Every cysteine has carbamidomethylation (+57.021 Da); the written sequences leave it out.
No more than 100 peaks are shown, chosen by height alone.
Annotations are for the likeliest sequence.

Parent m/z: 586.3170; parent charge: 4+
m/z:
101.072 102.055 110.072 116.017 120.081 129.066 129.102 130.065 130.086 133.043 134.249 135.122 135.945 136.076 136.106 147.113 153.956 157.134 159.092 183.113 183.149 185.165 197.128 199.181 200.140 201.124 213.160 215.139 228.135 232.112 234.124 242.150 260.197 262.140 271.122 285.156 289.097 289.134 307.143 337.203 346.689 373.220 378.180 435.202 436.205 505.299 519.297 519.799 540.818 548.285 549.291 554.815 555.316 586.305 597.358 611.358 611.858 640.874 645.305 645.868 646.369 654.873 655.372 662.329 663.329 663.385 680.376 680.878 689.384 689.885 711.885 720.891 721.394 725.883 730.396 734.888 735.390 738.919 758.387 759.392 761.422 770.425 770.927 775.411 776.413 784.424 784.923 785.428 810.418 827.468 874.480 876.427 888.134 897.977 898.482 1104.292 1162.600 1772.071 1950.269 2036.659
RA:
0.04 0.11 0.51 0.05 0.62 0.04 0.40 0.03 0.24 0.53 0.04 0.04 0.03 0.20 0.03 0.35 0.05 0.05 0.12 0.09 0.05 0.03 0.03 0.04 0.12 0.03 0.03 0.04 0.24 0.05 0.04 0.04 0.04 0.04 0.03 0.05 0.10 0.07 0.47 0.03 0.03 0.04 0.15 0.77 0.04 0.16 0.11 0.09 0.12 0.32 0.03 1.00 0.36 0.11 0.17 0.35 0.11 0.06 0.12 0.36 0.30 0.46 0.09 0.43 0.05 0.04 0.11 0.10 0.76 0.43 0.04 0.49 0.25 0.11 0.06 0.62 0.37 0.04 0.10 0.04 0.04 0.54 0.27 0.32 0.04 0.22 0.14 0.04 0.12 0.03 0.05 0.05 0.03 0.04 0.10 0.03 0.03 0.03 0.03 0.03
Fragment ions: y1 +K (147.113) | y2 +C (307.143) | y3 +A (378.180) | y4 +G (435.202) | y5 +I (548.285) | y6 +N (662.329) | y7 +L (775.411) | y8 +V (874.480) | b9 2+ (519.297) | b10 2+ +A (554.815) | b11 2+ +L (611.358) | b12 2+ +S (654.873) | b13 2+ +C (734.888) | b14 2+ +V (784.424) | b16 2+ +LN (897.977) | y1-H2O (129.102) | y1-NH3 (130.086) | y2-H2O (289.134) | y6-NH3 (645.305) | y7-NH3 (758.387) | b7-NH3 (810.418) | b12-H2O 2+ (645.868) | b13-H2O 2+ (725.883) | GA internal (129.066) | LS-H2O internal (183.113) | VL-CO internal (185.165) | LN-CO internal (200.140) | LS internal (201.124) | VL internal (213.160) | LN internal (228.135) | LQ internal (242.150) | NIG internal (285.156) | GAC internal (289.097) | imm. Q (101.072) | imm. C(cam) (133.043) | y4 isotope (436.205) | b9 2+ isotope (519.799) | y5 isotope (549.291) | b10 2+ isotope (555.316) | b11 2+ isotope (611.858) | b12-H2O 2+ isotope (646.369) | b12 2+ isotope (655.372) | y6 isotope (663.329) | b13 2+ isotope (735.390) | y7-NH3 isotope (759.392) | y7 isotope (776.413) | b14 2+ isotope (784.923) | b14 2+ 2nd isotope (785.428)
Plausible peptides:
1. ADRSRLQPIALSCVLNIGACK	99%
Mods: only the fixed ones
Theoretical neutral mass: 2341.2359 Da
Intensity explained: 61%
Backbone bonds with an ion: 12 of 20
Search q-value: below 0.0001
From protein: Peptidyl-prolyl cis-trans isomerase D (Ppid, Q9CR16)
Protein positions: 263-283
Protein's organism: Mus musculus
Order taken from the database: A1-I9

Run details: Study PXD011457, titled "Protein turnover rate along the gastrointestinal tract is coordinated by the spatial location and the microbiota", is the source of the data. The sample was obtained from Mus musculus. Sample conditions: fraction: SAX fraction pH 3. Proteins were subjected to digestion with trypsin. The peptide ions were fragmented by HCD.